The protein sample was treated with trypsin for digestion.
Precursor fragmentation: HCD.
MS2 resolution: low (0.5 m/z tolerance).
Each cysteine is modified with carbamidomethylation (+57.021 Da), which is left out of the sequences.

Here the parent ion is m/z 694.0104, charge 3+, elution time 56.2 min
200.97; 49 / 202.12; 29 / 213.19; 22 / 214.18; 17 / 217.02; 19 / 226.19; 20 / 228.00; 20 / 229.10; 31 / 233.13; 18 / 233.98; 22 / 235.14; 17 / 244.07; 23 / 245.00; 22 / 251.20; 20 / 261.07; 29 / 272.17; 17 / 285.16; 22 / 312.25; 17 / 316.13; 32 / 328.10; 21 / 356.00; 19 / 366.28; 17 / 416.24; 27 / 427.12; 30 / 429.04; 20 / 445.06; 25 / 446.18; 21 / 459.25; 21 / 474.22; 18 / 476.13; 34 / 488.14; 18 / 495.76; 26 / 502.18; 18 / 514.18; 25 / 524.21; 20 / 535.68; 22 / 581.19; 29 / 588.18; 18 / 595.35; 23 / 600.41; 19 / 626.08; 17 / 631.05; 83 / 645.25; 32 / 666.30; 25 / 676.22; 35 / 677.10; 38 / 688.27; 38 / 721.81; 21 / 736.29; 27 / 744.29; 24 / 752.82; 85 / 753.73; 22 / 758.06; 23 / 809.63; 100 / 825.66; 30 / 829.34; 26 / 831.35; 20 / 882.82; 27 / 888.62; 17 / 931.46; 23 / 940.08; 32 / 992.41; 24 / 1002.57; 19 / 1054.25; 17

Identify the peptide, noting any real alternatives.
1) SNNFIEDISIVMEEQRR 99%

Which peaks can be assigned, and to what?
y3 at 459.25, y4 at 588.18, y10²⁺ at 631.05, y12²⁺ at 752.82, y13²⁺ at 809.63, y14²⁺ at 882.82, y15²⁺ at 940.08, b3 at 316.13, y6-NH3 at 831.35

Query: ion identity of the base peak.
The peak at m/z 809.63 comes from y13²⁺, that is, the last 13 residues (IEDISIVMEEQRR), charge 2+.

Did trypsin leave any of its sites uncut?
1, located after R16.